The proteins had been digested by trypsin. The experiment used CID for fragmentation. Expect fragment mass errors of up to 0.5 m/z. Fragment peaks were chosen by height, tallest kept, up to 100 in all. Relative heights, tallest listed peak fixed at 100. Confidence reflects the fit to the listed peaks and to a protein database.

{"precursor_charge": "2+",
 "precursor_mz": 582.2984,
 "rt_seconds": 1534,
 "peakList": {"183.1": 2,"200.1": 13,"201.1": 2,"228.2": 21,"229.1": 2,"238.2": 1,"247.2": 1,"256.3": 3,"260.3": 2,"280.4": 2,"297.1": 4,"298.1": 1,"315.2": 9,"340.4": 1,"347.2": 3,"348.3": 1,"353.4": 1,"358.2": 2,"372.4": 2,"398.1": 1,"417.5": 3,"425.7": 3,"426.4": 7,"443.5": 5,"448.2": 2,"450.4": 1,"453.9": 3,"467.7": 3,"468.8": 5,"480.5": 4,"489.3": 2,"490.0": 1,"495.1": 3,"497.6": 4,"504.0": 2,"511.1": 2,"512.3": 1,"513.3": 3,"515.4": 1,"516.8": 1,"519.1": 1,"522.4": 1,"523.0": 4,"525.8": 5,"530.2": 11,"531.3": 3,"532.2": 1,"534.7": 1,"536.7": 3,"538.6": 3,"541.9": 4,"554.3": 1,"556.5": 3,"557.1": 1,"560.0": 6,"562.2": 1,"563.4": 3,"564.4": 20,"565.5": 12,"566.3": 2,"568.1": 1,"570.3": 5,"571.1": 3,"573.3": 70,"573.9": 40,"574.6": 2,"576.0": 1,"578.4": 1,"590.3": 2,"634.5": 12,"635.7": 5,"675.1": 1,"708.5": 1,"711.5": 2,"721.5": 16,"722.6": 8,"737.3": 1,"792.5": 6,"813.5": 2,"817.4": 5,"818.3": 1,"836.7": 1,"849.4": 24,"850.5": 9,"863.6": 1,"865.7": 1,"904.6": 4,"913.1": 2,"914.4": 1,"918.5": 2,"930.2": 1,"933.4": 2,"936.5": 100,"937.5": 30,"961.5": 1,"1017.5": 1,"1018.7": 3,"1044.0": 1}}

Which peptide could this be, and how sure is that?
NLSGASGETSLK, probability 99%

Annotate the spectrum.
a2 at 200.1; b2 at 228.2; b3-H2O at 297.1; b3 at 315.2; y3 at 347.2; b4 at 372.4; b5-NH3 at 426.4; y10++ at 468.8; b6-NH3 at 513.3; b6 at 530.2; b6 M+1 at 531.3; b7-NH3 at 570.3; p-H2O++ at 573.3; y6 at 634.5; y6 M+1 at 635.7; y7 at 721.5; y7 M+1 at 722.6; y8 at 792.5; b9 at 817.4; b9 M+1 at 818.3; y9 at 849.4; y9 M+1 at 850.5; b10 at 904.6; y10 at 936.5; y10 M+1 at 937.5

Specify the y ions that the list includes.
y3, y6, y7, y8, y9 and y10.

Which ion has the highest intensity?
m/z 936.5: y10, the last 10 residues (SGASGETSLK), charge 1+.

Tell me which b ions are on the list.
b2, b3, b4, b6, b9 and b10.

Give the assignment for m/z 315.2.
For m/z 315.2, the assignment is b3: the first 3 residues (NLS), charge 1+.